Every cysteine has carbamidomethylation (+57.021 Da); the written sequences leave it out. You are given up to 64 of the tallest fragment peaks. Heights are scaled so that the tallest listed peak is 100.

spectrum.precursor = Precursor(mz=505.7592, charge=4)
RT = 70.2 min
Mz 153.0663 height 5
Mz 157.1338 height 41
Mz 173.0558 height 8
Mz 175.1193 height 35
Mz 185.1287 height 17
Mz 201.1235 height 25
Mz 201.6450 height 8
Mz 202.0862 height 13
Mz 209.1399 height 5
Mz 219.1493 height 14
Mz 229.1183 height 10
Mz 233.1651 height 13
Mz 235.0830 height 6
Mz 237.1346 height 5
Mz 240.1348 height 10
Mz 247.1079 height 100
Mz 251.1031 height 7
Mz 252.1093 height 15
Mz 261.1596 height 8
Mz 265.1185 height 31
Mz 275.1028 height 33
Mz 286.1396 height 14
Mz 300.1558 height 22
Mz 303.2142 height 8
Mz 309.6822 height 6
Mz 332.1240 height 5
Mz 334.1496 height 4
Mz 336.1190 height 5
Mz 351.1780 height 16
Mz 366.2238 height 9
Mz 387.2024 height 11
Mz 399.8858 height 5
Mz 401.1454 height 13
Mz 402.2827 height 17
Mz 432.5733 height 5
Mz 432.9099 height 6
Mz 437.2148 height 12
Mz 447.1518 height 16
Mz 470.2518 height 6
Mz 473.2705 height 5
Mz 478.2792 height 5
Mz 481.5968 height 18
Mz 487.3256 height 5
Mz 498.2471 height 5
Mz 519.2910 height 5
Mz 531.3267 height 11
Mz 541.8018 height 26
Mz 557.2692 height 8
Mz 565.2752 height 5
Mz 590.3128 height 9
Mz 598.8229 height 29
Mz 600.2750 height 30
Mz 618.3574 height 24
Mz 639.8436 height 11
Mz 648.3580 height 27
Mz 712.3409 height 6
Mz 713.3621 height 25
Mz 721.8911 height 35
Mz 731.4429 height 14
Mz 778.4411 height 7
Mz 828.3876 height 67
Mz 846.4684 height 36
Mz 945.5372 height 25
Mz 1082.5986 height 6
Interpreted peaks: 175.12 y(1) +R, 303.21 y(2) +K, 402.28 y(3) +V, 201.65 y(3)++, 531.33 y(4) +E, 618.36 y(5) +S, 309.68 y(5)++, 731.44 y(6) +L, 366.22 y(6)++, 846.47 y(7) +D, 945.54 y(8) +V, 473.27 y(8)++, 1082.60 y(9) +H, 541.80 y(9)++, 598.82 y(10)++ +N, 648.36 y(11)++ +V, 432.57 y(11)+++, 721.89 y(12)++ +F, 481.60 y(12)+++, 778.44 y(13)++ +L, 519.29 y(13)+++, 590.31 y(10)-NH3++, 639.84 y(11)-NH3++, 275.10 b(2)-H2O, 332.12 b(3)-H2O, 447.15 b(4)-H2O, 265.12 a(2), 173.06 internal GD, 201.12 internal LS, 209.14 internal HV-CO, 229.12 internal DL, 233.17 internal LF-CO, 237.13 internal HV, 252.11 internal NH, 261.16 internal LF, 286.14 internal GDL, 336.12 internal YGD, 351.18 internal VNH, 498.25 internal FVNH, 432.91 y(11)+++ iso1
Best candidate: EYGDLFVNHVDLSEVKR (prob. 99%)
Mods: none | Elemental formula: C90H138N24O29 | Calculated mass: 2019.0062 Da | Precursor mass error: +0.8 ppm | Matched intensity: 58% | Bonds covered: 13 of 16 | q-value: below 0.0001 | Protein: ATP synthase gamma chain (atpG, A1B8N9) | Species: Paracoccus denitrificans

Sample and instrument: Species: Paracoccus denitrificans PD1222. The sample: strain: PD1222; material: cells; time: mid-exponential phase; extract: SDS lysate, tryptic peptides (SP3). Enzymatic digestion was performed using trypsin. Spectrometer: Q Exactive.